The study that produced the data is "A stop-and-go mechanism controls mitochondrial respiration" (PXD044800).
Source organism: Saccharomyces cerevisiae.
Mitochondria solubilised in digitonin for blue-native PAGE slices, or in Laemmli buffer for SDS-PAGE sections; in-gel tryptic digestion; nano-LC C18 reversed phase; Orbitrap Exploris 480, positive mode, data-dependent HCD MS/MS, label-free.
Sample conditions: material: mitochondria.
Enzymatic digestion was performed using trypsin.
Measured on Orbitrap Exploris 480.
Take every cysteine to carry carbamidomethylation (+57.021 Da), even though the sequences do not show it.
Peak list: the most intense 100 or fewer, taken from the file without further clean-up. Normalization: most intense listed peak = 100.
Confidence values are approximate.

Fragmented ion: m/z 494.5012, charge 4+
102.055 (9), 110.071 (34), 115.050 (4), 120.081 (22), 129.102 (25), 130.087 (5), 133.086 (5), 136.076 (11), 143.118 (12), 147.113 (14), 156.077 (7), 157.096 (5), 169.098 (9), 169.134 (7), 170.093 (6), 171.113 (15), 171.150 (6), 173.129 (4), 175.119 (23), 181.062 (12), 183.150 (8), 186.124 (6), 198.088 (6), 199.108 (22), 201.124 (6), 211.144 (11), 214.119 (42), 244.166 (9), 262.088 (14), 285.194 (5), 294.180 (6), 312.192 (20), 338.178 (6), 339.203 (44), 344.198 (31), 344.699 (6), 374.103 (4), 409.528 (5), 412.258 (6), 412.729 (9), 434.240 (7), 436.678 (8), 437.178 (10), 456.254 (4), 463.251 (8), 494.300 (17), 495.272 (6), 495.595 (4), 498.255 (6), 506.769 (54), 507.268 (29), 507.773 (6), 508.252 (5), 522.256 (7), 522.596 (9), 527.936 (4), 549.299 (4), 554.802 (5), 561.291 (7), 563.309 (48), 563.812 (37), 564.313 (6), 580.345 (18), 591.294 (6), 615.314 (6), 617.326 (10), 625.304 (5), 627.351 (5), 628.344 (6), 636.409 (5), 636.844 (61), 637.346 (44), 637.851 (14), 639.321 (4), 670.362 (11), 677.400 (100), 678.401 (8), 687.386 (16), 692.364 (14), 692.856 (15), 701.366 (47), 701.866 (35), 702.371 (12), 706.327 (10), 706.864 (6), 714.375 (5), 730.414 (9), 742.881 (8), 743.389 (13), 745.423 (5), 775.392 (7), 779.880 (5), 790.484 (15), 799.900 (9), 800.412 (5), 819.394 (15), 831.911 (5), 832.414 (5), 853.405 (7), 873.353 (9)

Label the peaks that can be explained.
175.12	y1 +R
687.39	y6
344.20	y6²⁺
412.73	y7²⁺ +H
463.25	y8²⁺ +T
506.77	y9²⁺ +S
338.18	y9³⁺
563.31	y10²⁺ +L
636.84	y11²⁺ +F
701.37	y12²⁺ +E
831.91	y14²⁺ +NM[Oxidation]
115.05	b2 +GG
214.12	b3 +V
670.36	y6-NH3
498.26	y9-NH3²⁺
554.80	y10-NH3²⁺
692.36	y12-H2O²⁺
692.86	y12-NH3²⁺
799.90	y14-CH4SO²⁺
186.12	a3
102.06	immonium E
110.07	immonium H
120.08	immonium F
344.70	y6²⁺+i
507.27	y9²⁺+i
507.77	y9²⁺+2i
563.81	y10²⁺+i
564.31	y10²⁺+2i
637.35	y11²⁺+i
637.85	y11²⁺+2i
701.87	y12²⁺+i
702.37	y12²⁺+2i
832.41	y14²⁺+i

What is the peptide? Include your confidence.
1) GGVVNM[Oxidation]EFLSTHPASTRR (confidence 0.99)